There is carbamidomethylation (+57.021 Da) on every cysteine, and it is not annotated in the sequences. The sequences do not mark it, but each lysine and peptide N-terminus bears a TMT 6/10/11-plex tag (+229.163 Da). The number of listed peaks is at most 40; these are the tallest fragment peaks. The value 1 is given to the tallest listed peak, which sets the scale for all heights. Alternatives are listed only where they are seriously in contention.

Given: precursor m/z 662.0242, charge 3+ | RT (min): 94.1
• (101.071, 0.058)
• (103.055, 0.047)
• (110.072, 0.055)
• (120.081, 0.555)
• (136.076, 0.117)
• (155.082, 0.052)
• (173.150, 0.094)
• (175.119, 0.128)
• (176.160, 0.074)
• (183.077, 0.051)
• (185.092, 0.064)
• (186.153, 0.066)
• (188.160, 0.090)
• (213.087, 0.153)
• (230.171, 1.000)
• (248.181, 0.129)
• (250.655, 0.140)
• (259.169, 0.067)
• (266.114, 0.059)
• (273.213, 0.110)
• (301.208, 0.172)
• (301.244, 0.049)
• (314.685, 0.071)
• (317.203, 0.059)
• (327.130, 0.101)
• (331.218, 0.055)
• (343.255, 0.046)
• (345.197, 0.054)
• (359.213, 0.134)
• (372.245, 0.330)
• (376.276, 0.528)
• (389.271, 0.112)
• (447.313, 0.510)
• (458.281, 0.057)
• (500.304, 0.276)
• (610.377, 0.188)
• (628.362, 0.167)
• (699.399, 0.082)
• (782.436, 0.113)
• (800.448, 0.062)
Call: AAQQATFPDNTYAK
Confidence: 99%
Modified residues: only the fixed ones; Chemical formula: C83[13C]8H140N20[15N]2O27; Theoretical neutral mass: 1983.0467 Da; Error: +2.0 ppm; Share of listed intensity explained: 73%; Backbone bonds with an ion: 9 of 13; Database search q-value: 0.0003; Species: Emiliania huxleyi; Precursor neutral mass: 1983.051 Da; Stretches of unproven order: F7-T11
Explained peaks:
• (101.071, 0.058) Q immonium
• (103.055, 0.047) ?
• (110.072, 0.055) ?
• (120.081, 0.555) F immonium
• (136.076, 0.117) Y immonium
• (155.082, 0.052) ?
• (173.150, 0.094) ?
• (175.119, 0.128) ?
• (176.160, 0.074) ?
• (183.077, 0.051) ?
• (185.092, 0.064) int PD-CO
• (186.153, 0.066) ?
• (188.160, 0.090) ?
• (213.087, 0.153) int PD
• (230.171, 1.000) whole tag
• (248.181, 0.129) ?
• (250.655, 0.140) ?
• (259.169, 0.067) ?
• (266.114, 0.059) ?
• (273.213, 0.110) a(1)
• (301.208, 0.172) b(1)
• (301.244, 0.049) ?
• (314.685, 0.071) ?
• (317.203, 0.059) ?
• (327.130, 0.101) int PDN
• (331.218, 0.055) ?
• (343.255, 0.046) ?
• (345.197, 0.054) ?
• (359.213, 0.134) ?
• (372.245, 0.330) b(2)
• (376.276, 0.528) y(1)
• (389.271, 0.112) ?
• (447.313, 0.510) y(2)
• (458.281, 0.057) ?
• (500.304, 0.276) b(3)
• (610.377, 0.188) y(3)
• (628.362, 0.167) b(4)
• (699.399, 0.082) b(5)
• (782.436, 0.113) b(6)-H2O
• (800.448, 0.062) b(6)

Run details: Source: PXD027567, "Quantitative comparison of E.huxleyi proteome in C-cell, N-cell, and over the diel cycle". The sample derives from Emiliania huxleyi. Proteins were cut into peptides with trypsin. MS/MS on Q Exactive HF, fragmentation by HCD.